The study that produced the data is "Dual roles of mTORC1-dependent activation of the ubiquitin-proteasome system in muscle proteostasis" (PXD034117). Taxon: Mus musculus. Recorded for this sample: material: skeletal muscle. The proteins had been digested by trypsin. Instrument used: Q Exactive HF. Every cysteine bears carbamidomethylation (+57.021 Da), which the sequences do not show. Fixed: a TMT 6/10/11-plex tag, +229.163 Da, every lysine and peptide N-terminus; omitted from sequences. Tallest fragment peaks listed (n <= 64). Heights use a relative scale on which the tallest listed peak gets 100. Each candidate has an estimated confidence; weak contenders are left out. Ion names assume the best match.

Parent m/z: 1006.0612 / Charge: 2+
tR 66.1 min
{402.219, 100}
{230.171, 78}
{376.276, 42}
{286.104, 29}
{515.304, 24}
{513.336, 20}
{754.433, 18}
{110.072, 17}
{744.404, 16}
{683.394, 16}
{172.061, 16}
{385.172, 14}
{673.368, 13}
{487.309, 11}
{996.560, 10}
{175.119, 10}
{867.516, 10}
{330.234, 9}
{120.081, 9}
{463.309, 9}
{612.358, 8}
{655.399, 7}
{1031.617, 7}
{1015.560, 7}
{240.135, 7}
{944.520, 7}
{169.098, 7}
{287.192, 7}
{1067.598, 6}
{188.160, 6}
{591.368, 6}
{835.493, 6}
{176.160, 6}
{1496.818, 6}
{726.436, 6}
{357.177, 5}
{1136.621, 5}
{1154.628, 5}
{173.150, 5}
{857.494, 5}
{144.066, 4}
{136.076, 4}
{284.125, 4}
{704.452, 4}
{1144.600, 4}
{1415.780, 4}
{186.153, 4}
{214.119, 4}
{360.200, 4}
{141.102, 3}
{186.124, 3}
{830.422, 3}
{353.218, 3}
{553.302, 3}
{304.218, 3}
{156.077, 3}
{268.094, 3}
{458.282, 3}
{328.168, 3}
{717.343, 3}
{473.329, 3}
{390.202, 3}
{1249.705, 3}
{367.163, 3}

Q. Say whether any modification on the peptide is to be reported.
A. None to report.

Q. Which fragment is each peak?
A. immonium H (110.07) | internal-PA-CO (141.10) | internal-PA (169.10) | tag ion (230.17) | internal-PAA (240.14) | b1 (287.19) | internal-LPAA (353.22) | y1 (376.28) | b2 (402.22) | a3 (487.31) | y2 (513.34) | b3 (515.30) | internal-PAALEA (553.30) | b4 (612.36) | a5 (655.40) | y3 (673.37) | b5 (683.39) | a6 (726.44) | y4 (744.40) | b6 (754.43) | y5 (857.49) | b7 (867.52) | y6 (944.52) | b8 (996.56) | y7 (1015.56) | b9 (1067.60) | b10-H2O (1136.62) | y8 (1144.60) | b10 (1154.63) | b11-H2O (1249.71) | y12 (1496.82)

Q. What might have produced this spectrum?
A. GDLPAALEASIACHK [99%]

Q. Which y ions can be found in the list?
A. y1, y2, y3, y4, y5, y6, y7, y8 and y12.

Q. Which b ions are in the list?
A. b1, b2, b3, b4, b5, b6, b7, b8, b9 and b10.